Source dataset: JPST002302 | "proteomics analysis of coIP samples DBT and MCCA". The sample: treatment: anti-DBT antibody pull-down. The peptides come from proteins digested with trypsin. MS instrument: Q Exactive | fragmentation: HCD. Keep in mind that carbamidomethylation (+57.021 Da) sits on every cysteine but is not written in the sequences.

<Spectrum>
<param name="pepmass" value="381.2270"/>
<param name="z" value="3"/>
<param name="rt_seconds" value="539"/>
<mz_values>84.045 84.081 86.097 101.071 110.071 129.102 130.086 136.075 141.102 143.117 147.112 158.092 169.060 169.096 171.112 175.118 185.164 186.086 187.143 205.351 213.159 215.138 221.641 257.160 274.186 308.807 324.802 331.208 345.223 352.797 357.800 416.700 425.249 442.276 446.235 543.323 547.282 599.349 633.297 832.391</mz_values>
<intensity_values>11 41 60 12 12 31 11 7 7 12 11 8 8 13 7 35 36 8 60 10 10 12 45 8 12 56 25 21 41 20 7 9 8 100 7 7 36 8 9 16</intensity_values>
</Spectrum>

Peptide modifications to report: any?
Negative.

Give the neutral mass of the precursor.
1140.659 Da = 3 × (m/z − 1.00728).

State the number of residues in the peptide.
11 residues in total.

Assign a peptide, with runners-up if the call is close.
GQKTLATPAVR, near certain

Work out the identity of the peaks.
84.045 [Q-NH3 immonium], 84.081 [K-NH3 immonium], 86.097 [L/I immonium], 101.071 [Q immonium], 141.102 [internal-PA-CO], 143.117 [internal-AV-CO], 158.092 [a2], 169.060 [b2-NH3], 169.096 [internal-PA], 171.112 [internal-AV], 175.118 [y1], 186.086 [b2], 187.143 [internal-TL-CO], 215.138 [internal-TL], 221.641 [y4 2+], 257.160 [y2-NH3], 274.186 [y2], 345.223 [y3], 425.249 [y4-NH3], 442.276 [y4], 543.323 [y5], 599.349 [b6]

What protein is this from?
Lipoamide acyltransferase component of branched-chain alpha-keto acid dehydrogenase complex, mitochondrial (Dbt, P53395), residues 168 to 178.

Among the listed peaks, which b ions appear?
b2 and b6.